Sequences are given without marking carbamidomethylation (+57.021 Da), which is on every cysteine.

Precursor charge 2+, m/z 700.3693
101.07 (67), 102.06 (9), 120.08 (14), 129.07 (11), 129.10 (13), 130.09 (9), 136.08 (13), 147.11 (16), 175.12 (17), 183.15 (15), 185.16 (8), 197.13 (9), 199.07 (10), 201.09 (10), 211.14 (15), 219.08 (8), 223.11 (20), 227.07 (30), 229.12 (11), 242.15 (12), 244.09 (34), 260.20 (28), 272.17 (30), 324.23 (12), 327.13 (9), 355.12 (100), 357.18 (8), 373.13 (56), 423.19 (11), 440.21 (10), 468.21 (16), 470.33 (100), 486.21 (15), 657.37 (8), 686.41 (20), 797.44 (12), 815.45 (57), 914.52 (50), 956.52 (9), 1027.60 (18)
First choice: EDQLVETDPILK
Conf.: firm
Precursor error: -0.1 ppm | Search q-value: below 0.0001 | Protein match: Thylakoid soluble phosphoprotein TSP9 (LOC100789683, K7LQS7) | Residues the ladder does not order: E1-Q3, T7-D8, P9-I10
Marked peaks: 355.12 b3-H2O | 470.33 y4 | 101.07 immonium Q | 815.45 y7 | 373.13 b3 | 914.52 y8 | 244.09 internal DQ | 227.07 b2-H2O | 260.20 y2 | 686.41 y6 | 1027.60 y9 | 147.11 y1 | 468.21 b4-H2O | 211.14 internal PI | 183.15 internal PI-CO | 129.10 y1-H2O | 242.15 internal QL | 324.23 internal PIL | 797.44 y7-H2O | 229.12 internal VE | 130.09 y1-NH3 | 102.06 a1 | 357.18 internal DQL

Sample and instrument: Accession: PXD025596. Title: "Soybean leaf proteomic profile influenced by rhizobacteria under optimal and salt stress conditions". The analysed material came from Glycine max. Sample details: material: leaf; setting: growth chamber, vermiculite; time: 28 days after planting. For digestion, trypsin was used. Note that the instrument was Q Exactive HF.